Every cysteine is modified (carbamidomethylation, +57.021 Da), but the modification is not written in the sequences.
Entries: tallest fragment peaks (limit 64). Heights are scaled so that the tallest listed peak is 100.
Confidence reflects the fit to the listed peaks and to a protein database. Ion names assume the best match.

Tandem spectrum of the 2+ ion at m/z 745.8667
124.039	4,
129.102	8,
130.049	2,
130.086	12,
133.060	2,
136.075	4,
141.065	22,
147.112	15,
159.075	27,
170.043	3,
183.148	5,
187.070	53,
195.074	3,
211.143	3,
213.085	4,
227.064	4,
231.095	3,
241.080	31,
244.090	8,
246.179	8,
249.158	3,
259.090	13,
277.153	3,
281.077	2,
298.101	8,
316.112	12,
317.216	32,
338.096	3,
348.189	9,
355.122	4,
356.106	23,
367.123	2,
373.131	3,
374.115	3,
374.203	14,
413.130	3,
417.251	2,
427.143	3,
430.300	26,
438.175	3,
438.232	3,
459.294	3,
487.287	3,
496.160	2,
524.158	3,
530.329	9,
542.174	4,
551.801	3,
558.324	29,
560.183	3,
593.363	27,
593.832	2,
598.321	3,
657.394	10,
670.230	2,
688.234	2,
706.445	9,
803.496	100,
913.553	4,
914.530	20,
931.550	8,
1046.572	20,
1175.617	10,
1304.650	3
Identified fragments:
- 147.112: y1+
- 246.179: y2+
- 317.216: y3+
- 430.300: y4+
- 593.363: y5+
- 706.445: y6+
- 803.496: y7+
- 931.550: y8+
- 1046.572: y9+
- 1175.617: y10+
- 1304.650: y11+
- 187.070: b2+
- 316.112: b3+
- 560.183: b5+
- 688.234: b6+
- 129.102: y1-H2O+
- 130.086: y1-NH3+
- 914.530: y8-NH3+
- 298.101: b3-H2O+
- 427.143: b4-H2O+
- 542.174: b5-H2O+
- 670.230: b6-H2O+
- 159.075: a2+
- 183.148: int PI-CO
- 211.143: int PI
- 231.095: int EE-CO
- 241.080: int EE-H2O
- 244.090: int DQ
- 249.158: int IY-CO
- 259.090: int EE
- 277.153: int IY
- 348.189: int YLA
- 355.122: int EDQ-H2O
- 356.106: int EED-H2O
- 373.131: int EDQ
- 374.115: int EED
- 374.203: int PIY
- 487.287: int PIYL
- 558.324: int PIYLA
- 657.394: int PIYLAV
- 136.075: Imm-Y
Sequence: GEEEDQPIYLAVK
Certainty: 99%
Next best: none close
Modifications: none; Elemental formula: C66H103N15O24; Monoisotopic mass: 1489.7300 Da; Error: -7.5 ppm; Matched intensity: 86%; Bonds covered: 11 of 12; Residues the ladder does not order: G1-E2

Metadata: Material from Homo sapiens was analysed. Peptide fragmentation: HCD.